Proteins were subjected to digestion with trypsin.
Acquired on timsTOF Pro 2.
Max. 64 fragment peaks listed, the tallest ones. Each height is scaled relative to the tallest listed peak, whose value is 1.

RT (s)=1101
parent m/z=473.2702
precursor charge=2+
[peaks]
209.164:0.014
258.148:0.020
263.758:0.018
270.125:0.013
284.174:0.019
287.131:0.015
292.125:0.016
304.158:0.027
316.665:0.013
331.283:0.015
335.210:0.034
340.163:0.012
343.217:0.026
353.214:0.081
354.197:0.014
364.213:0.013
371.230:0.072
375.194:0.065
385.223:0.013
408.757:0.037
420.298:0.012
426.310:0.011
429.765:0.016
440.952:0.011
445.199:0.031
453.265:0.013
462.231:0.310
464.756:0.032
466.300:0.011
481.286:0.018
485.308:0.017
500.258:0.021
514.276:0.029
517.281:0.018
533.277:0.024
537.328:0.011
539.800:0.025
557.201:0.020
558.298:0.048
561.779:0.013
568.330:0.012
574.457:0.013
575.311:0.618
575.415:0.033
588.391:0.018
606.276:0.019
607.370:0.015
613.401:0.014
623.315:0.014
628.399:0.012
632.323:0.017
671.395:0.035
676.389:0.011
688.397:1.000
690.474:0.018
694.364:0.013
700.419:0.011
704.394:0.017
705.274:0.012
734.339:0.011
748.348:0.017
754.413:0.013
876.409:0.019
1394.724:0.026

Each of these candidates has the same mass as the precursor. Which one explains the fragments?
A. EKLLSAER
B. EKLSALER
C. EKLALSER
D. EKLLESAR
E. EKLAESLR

A.

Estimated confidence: 0.99
Interpreted peaks: 688.397 y6; 575.311 y5; 462.231 y4; 353.214 b3-H2O; 371.230 b3; 375.194 y3; 558.298 y5-NH3; 408.757 y7²⁺; 464.756 parent-NH3²⁺; 445.199 y4-NH3; 304.158 y2; 258.148 b2; 287.131 y2-NH3; 354.197 b3-NH3; 754.413 b7-NH3; 466.300 b4-H2O